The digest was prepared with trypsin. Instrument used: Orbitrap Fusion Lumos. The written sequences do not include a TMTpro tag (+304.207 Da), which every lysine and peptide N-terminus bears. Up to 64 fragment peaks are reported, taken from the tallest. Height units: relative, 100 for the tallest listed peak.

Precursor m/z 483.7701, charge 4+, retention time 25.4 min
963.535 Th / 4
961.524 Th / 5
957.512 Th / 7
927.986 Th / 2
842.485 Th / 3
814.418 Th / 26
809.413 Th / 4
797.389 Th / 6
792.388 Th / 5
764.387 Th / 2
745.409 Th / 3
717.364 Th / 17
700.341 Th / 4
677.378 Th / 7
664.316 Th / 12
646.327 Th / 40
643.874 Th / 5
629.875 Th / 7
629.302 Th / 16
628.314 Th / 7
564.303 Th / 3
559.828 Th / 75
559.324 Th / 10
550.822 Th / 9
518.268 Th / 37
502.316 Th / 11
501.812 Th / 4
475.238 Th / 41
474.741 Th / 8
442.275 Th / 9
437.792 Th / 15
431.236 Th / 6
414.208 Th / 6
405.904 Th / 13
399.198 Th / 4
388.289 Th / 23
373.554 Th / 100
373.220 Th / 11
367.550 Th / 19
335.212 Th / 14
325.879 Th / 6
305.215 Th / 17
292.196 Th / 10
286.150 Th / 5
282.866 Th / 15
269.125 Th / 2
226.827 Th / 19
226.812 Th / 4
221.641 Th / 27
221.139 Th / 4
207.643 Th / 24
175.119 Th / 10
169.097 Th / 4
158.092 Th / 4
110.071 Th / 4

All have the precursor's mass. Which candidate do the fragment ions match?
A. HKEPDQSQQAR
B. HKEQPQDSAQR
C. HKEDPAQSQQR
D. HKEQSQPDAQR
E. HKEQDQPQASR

Chosen: C (HKEDPAQSQQR). Looking at matched b and y ions, we get 9 for A, 7 for B, 16 for C, 7 for D and 7 for E.

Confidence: 0.99
Peaks accounted for: b4(3+) at 373.554, b4(2+) at 559.828, y5 at 646.327, y4 at 518.268, b1(2+) at 221.641, y7 at 814.418, y6 at 717.364, whole tag at 305.215, y5-NH3 at 629.302, b2(2+) at 437.792, b3(3+) at 335.212, b5(3+) at 405.904, b3(2+) at 502.316, b2(3+) at 292.196, y1 at 175.119, b4-H2O(2+) at 550.822, b1 at 442.275, int KED at 677.378, y5-H2O at 628.314, y7-NH3 at 797.389, y3-NH3 at 414.208, y3 at 431.236, b6(2+) at 643.874, y2-NH3 at 286.150, int PA at 169.097, y7-NH3(2+) at 399.198, y1-NH3 at 158.092, y6-NH3 at 700.341, imm. H at 110.071